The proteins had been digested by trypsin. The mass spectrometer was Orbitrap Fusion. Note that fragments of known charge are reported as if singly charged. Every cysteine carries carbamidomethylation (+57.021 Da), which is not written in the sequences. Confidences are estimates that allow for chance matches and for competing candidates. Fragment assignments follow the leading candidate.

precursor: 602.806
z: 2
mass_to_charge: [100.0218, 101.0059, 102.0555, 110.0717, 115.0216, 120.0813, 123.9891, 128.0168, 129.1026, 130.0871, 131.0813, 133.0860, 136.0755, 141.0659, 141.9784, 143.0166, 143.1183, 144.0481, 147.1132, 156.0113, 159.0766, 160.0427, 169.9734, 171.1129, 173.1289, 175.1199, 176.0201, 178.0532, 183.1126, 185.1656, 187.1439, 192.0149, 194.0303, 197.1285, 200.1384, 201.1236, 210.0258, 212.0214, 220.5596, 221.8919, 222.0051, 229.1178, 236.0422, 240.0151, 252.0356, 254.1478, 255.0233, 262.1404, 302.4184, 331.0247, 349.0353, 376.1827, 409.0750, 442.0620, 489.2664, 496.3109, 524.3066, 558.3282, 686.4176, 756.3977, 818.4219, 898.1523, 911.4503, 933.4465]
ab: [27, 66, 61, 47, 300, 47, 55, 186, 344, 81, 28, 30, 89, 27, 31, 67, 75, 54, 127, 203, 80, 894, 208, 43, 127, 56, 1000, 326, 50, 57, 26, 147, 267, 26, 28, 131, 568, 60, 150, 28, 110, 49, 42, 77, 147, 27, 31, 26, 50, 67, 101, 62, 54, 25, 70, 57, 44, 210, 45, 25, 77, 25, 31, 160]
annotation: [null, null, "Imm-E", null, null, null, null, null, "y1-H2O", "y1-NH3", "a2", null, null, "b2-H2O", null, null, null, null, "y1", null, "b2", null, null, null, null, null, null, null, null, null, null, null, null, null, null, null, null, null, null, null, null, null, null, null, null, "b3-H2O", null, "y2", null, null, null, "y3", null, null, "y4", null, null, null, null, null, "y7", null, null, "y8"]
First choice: ASIDSELLNDK
ID confidence: 0.90
Modifications: none | Chemical formula: C50H85N13O21 | Matched intensity: 15% | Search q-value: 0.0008 | Measured neutral mass: 1203.597 Da